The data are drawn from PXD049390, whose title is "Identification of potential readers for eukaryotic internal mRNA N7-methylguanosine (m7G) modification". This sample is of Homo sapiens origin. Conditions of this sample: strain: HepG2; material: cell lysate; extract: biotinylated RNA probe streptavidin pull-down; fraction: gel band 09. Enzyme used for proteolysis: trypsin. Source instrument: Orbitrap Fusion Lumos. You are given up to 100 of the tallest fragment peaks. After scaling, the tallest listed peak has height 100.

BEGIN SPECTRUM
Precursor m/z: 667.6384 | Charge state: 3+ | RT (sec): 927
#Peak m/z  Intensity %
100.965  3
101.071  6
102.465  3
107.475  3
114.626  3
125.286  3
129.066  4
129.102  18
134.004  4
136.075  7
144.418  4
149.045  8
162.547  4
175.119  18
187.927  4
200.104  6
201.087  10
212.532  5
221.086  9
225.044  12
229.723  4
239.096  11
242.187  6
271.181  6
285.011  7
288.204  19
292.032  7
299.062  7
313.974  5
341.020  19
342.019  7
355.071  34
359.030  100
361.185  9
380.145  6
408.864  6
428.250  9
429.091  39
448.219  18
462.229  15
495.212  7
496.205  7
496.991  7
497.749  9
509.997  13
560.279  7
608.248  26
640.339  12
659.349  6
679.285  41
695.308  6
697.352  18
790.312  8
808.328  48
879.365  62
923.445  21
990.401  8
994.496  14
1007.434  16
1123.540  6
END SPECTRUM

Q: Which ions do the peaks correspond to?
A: 175.119 y1 +R | 361.185 y3 +GE | 448.219 y4 +S | 608.248 y5 +C(cam) | 679.285 y6 +A | 808.328 y7 +E | 879.365 y8 +A | 1007.434 y9 +Q | 242.187 b2 +IK | 428.250 b4 +AD | 640.339 b6 +PD | 697.352 b7 +G | 923.445 b9 +PE | 462.229 b9++ | 994.496 b10 +A | 497.749 b10++ | 790.312 y7-H2O | 990.401 y9-NH3 | 495.212 y9-H2O++ | 200.104 internal-AQ | 201.087 internal-EA | 496.205 internal-PDGPE | 101.071 immonium Q

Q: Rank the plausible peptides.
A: IKADPDGPEAQAEAC(cam)SGER
Probability: 0.99
Also possible: -

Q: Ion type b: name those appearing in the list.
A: b2, b4, b6, b7, b9 and b10.

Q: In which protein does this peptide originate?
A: H/ACA ribonucleoprotein complex subunit 2 (NHP2, Q9NX24), residues 4 to 22.